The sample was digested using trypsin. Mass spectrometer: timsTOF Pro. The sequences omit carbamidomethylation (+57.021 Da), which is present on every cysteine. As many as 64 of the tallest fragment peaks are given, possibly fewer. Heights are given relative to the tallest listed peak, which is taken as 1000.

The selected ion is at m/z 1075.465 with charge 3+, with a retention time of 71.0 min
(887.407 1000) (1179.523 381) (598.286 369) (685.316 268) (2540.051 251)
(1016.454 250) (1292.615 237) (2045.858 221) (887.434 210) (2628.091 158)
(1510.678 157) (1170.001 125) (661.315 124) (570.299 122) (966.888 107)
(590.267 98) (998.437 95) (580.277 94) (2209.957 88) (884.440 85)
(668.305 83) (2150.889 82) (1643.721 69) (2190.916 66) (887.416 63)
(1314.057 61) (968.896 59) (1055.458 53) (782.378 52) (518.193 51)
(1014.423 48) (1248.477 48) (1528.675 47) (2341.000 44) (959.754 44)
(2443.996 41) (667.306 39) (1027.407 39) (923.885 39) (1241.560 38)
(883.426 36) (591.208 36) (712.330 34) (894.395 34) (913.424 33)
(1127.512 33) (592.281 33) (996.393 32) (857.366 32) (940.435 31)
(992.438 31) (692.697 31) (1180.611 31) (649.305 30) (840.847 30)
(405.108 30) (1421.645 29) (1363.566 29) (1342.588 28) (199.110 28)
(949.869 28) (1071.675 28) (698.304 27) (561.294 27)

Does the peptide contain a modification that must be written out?
No reportable modification.

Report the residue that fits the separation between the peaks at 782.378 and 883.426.
Between the peaks lies a gap of 101.048, matching threonine (T), for which the residue mass is 101.048.

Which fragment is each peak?
ion	m/z
y5	590.267
y6	661.315
y8	887.407
y9	1016.454
y10	1179.523
y11	1292.615
y12	1421.645
y17^2	992.438
y23	2540.051
y24^2	1314.057
b5	598.286
b6	685.316
b7	782.378
b8	883.426
b9	940.435
b10	1055.458
b13	1342.588
b15	1528.675
b16	1643.721
b19	2045.858
y9-H2O	998.437
b5-H2O	580.277
b6-H2O	667.306
b15-H2O	1510.678
b20-H2O	2190.916
internal PT	199.110
internal DCE	405.108
internal DCEI	518.193

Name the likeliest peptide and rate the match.
1. ASLYYSPTGDADTSVDCEIYEPEAAENEK	high, 99%